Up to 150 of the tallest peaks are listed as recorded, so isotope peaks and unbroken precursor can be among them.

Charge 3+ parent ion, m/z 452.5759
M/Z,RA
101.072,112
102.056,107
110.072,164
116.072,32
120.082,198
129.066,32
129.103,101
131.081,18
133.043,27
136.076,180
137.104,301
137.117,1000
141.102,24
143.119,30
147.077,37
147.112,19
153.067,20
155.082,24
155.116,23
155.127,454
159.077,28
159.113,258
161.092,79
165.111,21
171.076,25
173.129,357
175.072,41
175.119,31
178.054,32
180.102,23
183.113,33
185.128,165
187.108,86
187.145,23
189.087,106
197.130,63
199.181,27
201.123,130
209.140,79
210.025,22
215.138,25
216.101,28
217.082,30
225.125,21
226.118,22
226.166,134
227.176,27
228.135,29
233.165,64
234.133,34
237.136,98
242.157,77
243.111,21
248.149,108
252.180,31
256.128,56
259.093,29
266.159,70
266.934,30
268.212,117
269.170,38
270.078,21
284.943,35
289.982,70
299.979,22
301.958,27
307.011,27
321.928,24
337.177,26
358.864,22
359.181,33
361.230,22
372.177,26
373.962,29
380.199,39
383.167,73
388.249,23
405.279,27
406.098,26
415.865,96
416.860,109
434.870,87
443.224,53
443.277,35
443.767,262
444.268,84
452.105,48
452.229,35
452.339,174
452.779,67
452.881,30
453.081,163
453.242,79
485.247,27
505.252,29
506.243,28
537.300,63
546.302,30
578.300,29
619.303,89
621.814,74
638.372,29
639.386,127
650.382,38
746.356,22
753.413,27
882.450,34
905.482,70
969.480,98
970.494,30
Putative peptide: ISSVSEVM(+15.99)K(+8.01)ESK(+8.01)
ID confidence: high
Calculated mass: 1354.6985 Da; Precursor error: +5.4 ppm; Matched intensity: 30%; Backbone bonds with an ion: 7 of 11; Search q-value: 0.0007; Protein: MICOS complex subunit MIC60 (IMMT, Q16891); Residues: 111-122; Measured neutral mass: 1354.706 Da; Residues whose order the peaks leave open: S3-V4, V7-E10
Ion assignments: 102.056 [Imm-E], 137.117 [y1-H2O], 155.127 [y1], 173.129 [a2], 183.113 [b2-H2O], 201.123 [b2], 242.157 [y2], 485.247 [y8++], 546.302 [y10-CH4SO++], 578.300 [y10++], 621.814 [y11++], 753.413 [y6], 882.450 [y7], 969.480 [y8]

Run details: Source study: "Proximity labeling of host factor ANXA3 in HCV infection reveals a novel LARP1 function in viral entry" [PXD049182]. Experimental condition: organism: Homo sapiens; hepatitis C virus; strain: Huh7.5; material: cell lysate streptavidin pull-down; extract: biotinylated proteins, streptavidin enrichment, in-gel trypsin digest. Proteolysis was carried out with trypsin. Note that the data were acquired on Q Exactive with HCD fragmentation.